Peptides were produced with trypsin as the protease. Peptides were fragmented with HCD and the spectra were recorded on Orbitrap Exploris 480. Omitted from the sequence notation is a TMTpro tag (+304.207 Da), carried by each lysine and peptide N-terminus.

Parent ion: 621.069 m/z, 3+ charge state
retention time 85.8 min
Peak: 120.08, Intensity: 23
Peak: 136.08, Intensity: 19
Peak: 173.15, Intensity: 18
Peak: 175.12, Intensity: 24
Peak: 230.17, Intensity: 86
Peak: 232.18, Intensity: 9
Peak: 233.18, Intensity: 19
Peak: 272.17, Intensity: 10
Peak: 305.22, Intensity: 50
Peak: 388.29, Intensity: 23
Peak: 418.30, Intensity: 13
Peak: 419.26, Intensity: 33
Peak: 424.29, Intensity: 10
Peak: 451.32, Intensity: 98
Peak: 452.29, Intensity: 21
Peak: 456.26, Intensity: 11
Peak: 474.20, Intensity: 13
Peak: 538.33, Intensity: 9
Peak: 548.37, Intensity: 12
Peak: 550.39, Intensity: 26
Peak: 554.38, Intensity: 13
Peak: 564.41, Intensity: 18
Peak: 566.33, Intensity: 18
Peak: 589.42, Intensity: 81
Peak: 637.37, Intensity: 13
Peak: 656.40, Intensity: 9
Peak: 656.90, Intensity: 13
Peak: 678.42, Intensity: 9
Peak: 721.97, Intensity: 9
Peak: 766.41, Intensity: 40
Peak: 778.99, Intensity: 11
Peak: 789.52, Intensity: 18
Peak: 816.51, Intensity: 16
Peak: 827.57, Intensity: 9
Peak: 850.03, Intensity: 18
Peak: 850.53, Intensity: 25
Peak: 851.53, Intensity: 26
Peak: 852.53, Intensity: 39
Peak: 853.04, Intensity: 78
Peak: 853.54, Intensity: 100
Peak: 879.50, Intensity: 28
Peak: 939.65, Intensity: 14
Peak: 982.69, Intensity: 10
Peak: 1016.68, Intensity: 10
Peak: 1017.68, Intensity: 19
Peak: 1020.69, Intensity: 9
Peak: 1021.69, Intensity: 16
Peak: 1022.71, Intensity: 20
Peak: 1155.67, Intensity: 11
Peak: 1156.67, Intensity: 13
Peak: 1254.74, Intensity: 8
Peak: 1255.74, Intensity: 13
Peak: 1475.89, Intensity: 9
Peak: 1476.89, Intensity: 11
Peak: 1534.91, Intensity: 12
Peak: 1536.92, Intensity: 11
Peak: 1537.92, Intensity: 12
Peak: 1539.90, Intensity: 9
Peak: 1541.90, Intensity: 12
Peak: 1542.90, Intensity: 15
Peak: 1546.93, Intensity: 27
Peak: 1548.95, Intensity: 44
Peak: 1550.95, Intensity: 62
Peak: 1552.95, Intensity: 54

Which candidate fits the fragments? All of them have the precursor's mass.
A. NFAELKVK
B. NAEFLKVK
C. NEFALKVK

Selected: A, NFAELKVK.

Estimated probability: 0.99
Assignments: 451.32 (y1) | 550.39 (y2) | 982.69 (y3) | 721.97 (y7++) | 419.26 (b1) | 566.33 (b2) | 637.37 (b3) | 766.41 (b4) | 879.50 (b5) | 656.40 (b6++) | 538.33 (a2) | 120.08 (F immonium) | 305.22 (whole tag) | 656.90 (b6++ 13C)